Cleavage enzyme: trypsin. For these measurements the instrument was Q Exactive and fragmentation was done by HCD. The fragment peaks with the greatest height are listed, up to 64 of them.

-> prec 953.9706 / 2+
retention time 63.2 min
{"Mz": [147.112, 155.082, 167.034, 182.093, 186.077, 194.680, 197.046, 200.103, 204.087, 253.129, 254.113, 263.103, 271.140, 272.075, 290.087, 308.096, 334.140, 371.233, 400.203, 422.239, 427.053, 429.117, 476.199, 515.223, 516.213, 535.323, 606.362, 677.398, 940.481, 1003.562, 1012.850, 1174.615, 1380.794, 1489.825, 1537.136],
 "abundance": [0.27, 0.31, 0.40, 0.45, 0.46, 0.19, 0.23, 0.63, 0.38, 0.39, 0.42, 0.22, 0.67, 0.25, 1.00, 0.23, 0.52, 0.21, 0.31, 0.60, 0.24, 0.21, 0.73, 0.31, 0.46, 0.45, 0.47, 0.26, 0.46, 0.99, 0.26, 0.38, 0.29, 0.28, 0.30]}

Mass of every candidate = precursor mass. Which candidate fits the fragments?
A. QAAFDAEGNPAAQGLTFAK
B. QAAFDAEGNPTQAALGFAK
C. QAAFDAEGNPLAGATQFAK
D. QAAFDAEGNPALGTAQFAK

It is B, QAAFDAEGNPTQAALGFAK.

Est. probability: 0.99
Peak identities: y10 = 1003.56; b3 = 271.14; b2 = 200.10; y4 = 422.24; int AFD = 334.14; y6 = 606.36; b5-NH3 = 516.21; y5 = 535.32; b2-H2O = 182.09; b3-NH3 = 254.11; b3-H2O = 253.13; y12 = 1174.62; b5-H2O = 515.22; y1 = 147.11; y7 = 677.40; int FD = 263.10